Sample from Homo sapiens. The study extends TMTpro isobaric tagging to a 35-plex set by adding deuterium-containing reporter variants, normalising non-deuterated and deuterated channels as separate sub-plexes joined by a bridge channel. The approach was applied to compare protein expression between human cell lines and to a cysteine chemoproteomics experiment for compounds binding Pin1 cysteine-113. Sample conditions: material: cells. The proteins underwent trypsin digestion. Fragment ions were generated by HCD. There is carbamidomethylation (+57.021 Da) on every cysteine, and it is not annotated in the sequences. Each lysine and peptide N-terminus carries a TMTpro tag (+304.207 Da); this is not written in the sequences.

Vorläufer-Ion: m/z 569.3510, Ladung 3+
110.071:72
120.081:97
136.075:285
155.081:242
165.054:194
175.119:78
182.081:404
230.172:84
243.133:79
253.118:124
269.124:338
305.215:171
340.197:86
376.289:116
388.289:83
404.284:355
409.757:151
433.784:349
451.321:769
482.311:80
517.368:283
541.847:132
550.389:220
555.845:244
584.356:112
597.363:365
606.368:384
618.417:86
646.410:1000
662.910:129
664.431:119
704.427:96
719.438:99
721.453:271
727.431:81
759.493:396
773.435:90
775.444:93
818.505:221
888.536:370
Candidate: VLELEPGNVK
P(correct): 99%
Close rivals: none
Modifications: only the fixed ones; Elemental formula: C65[13C]14H134N14[15N]4O22; Calculated monoisotopic mass: 1705.0271 Da; Mass error: +2.4 ppm; Share of listed intensity explained: 59%; Bond coverage: 9 of 9; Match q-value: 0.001; Protein match: Sperm-associated antigen 1 (SPAG1, Q07617); Position in protein: 268-277; Taxon: Homo sapiens; Precursor neutral mass: 1705.031 Da
Peak labels:
m/z 155.081: internal PG
m/z 243.133: internal LE
m/z 269.124: internal PGN
m/z 305.215: tag ion
m/z 376.289: a1
m/z 404.284: b1
m/z 409.757: y5++
m/z 451.321: y1
m/z 517.368: b2
m/z 550.389: y2
m/z 618.417: a3
m/z 646.410: b3
m/z 664.431: y3
m/z 704.427: y4-NH3
m/z 721.453: y4
m/z 759.493: b4
m/z 818.505: y5
m/z 888.536: b5